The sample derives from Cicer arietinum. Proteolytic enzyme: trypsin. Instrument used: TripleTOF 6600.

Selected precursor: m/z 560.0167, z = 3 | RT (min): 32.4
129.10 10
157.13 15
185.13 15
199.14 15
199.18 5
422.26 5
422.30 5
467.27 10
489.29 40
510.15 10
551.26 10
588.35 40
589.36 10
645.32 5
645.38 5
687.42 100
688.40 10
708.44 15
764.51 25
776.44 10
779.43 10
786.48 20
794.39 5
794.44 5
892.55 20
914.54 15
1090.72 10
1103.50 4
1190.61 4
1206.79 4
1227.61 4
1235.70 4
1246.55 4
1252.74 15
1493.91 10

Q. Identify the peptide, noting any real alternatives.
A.
- AIIKPLQQVVVNSLR (0.99)

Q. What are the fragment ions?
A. 489.29 = y4; 588.35 = y5; 687.42 = y6; 786.48 = y7; 914.54 = y8; 1252.74 = y11; 1493.91 = y13; 185.13 = b2; 764.51 = b7; 892.55 = b8; 1235.70 = y11-NH3; 199.14 = internal VV

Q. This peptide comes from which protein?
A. ACT domain-containing protein ACR (LOC101496244, A0A1S2XB27), residues 273 to 287 (shared; other genes: 1).

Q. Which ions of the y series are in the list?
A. y4, y5, y6, y7, y8, y11 and y13.

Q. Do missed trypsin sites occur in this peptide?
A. Missed cleavages: none.